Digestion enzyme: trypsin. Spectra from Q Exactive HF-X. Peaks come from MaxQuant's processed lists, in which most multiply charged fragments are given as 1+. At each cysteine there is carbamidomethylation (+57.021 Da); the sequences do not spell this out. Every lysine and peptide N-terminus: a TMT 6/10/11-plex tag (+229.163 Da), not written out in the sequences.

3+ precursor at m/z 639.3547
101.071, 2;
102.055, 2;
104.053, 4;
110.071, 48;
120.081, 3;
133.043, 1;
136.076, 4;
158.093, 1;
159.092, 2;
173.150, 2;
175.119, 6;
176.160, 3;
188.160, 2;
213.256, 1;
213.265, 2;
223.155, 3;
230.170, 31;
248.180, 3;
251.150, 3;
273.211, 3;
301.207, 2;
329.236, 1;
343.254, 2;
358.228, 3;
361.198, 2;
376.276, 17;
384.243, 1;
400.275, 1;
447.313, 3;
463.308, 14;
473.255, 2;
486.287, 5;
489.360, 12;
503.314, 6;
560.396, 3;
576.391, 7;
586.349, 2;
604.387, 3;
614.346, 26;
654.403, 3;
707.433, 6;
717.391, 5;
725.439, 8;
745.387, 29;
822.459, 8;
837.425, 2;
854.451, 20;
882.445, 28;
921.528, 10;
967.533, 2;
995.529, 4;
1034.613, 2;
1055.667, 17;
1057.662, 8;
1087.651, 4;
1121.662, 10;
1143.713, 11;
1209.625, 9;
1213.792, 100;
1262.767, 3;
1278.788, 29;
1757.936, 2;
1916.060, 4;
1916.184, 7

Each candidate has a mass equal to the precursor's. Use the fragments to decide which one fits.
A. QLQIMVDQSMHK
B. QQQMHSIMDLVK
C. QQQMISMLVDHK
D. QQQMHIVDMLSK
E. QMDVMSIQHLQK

The answer is D.

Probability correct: 0.99
Ions assigned:
- y1, 376.276
- y2, 463.308
- y3, 576.391
- y4, 707.433
- y5, 822.459
- y6, 921.528
- y7, 1034.613
- b1, 358.228
- b2, 486.287
- b3, 614.346
- b4, 745.387
- b5, 882.445
- b6, 995.529
- b8, 1209.625
- y2-H2O(2+), 223.155
- a4, 717.391
- a5, 854.451
- a6, 967.533
- precursor, 1916.060
- immonium Q, 101.071
- immonium M, 104.053
- immonium H, 110.071
- whole tag, 230.170